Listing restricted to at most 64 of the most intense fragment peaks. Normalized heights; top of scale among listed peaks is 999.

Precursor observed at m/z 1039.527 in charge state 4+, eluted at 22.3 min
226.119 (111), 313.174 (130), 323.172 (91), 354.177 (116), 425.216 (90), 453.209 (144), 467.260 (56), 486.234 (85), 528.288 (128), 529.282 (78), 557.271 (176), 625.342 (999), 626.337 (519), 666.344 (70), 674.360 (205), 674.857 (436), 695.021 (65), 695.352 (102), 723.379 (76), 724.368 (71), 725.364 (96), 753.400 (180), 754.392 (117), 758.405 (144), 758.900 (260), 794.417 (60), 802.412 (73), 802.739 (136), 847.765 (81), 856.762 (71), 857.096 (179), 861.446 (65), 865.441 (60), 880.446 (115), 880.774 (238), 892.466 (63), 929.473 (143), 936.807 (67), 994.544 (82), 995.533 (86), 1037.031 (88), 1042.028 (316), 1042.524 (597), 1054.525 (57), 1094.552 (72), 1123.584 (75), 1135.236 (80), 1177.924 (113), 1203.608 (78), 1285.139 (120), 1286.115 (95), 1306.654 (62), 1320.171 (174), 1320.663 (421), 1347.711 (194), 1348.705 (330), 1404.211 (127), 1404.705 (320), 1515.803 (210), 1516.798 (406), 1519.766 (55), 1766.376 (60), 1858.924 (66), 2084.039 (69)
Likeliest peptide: LSDHPPTLPLQQHQHQPQPPQYAPAPQQ(+0.98)LQQPPQQR
Chance of being right: 0.40
Runners-up: LSDHPPTLPLQQHQHQPQPPQYAPAPQQLQ(+0.98)QPPQQR 0.20; LSDHPPTLPLQQHQHQPQPPQ(+0.98)YAPAPQQLQQPPQQR 0.10; LSDHPPTLPLQQHQHQPQ(+0.98)PPQYAPAPQQLQQPPQQR 0.05; another sequence or form 0.25
The site of the modification is ambiguous.
Precursor neutral mass: 4154.079 Da
Interpreted peaks for the first candidate:
226.119 111 internal-QP
313.174 130 y5 2+
323.172 91 internal-PQP
354.177 116 internal-QPQ
425.216 90 a4
453.209 144 b4
467.260 56 internal-PLQQ
486.234 85 internal-PPQY
528.288 128 y4
529.282 78 ?
557.271 176 internal-PPQYA
625.342 999 y5
626.337 519 y10 2+
666.344 70 y11-NH3 2+
674.360 205 ?
674.857 436 y11 2+
695.021 65 b18 3+
695.352 102 b18 3+ isotope
723.379 76 ?
724.368 71 b13-NH3 2+
725.364 96 ?
753.400 180 y6
754.392 117 ?
758.405 144 ?
758.900 260 y13 2+
794.417 60 y14 2+
802.412 73 b21 3+
802.739 136 b21 3+ isotope
847.765 81 ?
856.762 71 b22 3+
857.096 179 b22 3+ isotope
861.446 65 b8
865.441 60 b15 2+
880.446 115 b23 3+
880.774 238 b23 3+ isotope
892.466 63 ?
929.473 143 b16 2+
936.807 67 ?
994.544 82 y8
995.533 86 ?
1037.031 88 y18 2+
1042.028 316 b18 2+
1042.524 597 b18 2+ isotope
1054.525 57 b28 3+
1094.552 72 ?
1123.584 75 y9
1135.236 80 ?
1177.924 113 ?
1203.608 78 ?
1285.139 120 ?
1286.115 95 ?
1306.654 62 ?
1320.171 174 b23 2+
1320.663 421 b23 2+ isotope
1347.711 194 ?
1348.705 330 y11
1404.211 127 b25 2+
1404.705 320 b25 2+ isotope
1515.803 210 ?
1516.798 406 y13
1519.766 55 ?
1766.376 60 ?
1858.924 66 ?
2084.039 69 ?

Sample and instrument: organism=Homo sapiens. Recorded for this sample: strain: HEK293T; material: virus-like particles; genotype: GAG-unrelated bait (control). Cleavage enzyme: trypsin. The method of fragmentation was HCD.